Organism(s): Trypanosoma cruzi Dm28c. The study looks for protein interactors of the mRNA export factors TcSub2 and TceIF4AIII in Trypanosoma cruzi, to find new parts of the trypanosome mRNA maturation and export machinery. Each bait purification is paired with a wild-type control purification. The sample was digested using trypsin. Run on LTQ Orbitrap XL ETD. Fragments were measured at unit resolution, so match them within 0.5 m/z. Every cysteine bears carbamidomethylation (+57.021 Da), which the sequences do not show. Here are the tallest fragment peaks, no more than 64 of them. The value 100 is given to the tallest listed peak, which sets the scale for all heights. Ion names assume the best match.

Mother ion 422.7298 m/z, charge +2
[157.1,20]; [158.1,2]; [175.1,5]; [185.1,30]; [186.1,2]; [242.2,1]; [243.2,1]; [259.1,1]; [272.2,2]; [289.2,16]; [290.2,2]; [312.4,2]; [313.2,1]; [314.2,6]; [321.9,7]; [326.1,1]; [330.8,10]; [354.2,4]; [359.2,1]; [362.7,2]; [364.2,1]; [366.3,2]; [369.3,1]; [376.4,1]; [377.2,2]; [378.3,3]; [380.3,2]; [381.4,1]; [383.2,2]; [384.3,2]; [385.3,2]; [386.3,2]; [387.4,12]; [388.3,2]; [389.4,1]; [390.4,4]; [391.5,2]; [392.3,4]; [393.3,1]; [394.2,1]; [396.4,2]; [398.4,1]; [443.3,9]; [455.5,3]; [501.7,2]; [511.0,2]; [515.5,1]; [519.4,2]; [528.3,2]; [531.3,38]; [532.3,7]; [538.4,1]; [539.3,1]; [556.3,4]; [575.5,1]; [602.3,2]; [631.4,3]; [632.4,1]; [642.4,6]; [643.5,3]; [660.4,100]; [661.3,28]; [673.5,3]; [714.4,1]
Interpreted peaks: y1 +R = 175.1, y2 +N = 289.2, y4 +EI = 531.3, y5 +E = 660.4, y5++ = 330.8, y6++ +L = 387.4, b2 +AL = 185.1, b3 +E = 314.2, b4 +E = 443.3, b5 +I = 556.3, y3-H2O = 384.3, y3-NH3 = 385.3, a5 = 528.3, a2 or y1-H2O = 157.1, y4 iso1 = 532.3, y5 iso1 = 661.3
Sequences that fit: {"ALEEINR": "very high"}
Modified residues: none | Formula: C35H61N11O13 | Share of listed intensity explained: 75% | From protein: C2 domain-containing protein (TCDM_11424, V5B4V3) | Position in protein: 334-340 | Species: Trypanosoma cruzi | Observed mass: 843.445 Da | Stretches of unproven order: none